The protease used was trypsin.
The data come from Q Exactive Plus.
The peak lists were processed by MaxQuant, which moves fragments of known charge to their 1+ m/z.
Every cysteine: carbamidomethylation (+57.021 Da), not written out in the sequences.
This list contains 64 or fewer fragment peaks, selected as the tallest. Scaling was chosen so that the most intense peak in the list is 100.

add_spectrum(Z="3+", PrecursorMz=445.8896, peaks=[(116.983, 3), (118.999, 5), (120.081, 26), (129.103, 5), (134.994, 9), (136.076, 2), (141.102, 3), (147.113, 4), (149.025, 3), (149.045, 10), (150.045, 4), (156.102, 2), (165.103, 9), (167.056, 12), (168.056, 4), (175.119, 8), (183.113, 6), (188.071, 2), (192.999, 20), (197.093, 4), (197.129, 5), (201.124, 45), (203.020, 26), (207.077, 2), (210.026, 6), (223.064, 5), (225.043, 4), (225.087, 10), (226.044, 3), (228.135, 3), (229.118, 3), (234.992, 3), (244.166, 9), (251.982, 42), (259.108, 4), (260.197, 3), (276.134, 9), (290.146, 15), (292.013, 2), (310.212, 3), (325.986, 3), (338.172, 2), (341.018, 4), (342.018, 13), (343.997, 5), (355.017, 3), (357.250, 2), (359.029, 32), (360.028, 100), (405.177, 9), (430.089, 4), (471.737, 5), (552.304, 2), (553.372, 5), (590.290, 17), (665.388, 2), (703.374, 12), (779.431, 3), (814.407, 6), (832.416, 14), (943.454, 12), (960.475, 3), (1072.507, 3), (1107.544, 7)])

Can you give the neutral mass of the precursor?
The neutral mass is 1334.647 Da, from (m/z − 1.00728) × 3.

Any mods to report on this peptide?
No.

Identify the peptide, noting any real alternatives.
{"DLFQEIGKDDR": 0.99}

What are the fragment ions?
a2+	201.124
F immonium	120.081
y5+	590.290
y2+	290.146
y7+	832.416
y6+	703.374
y8-NH3+	943.454
y3+	405.177
y1+	175.119
y9+	1107.544
y7-H2O+	814.407
y8-H2O++	471.737
y8+	960.475
b2+	229.118

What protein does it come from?
Serpin B12 (SERPINB12, Q96P63), residues 14 to 24.

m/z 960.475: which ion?
Peak m/z 960.475 -> y8+: the last 8 residues (QEIGKDDR), charge 1+.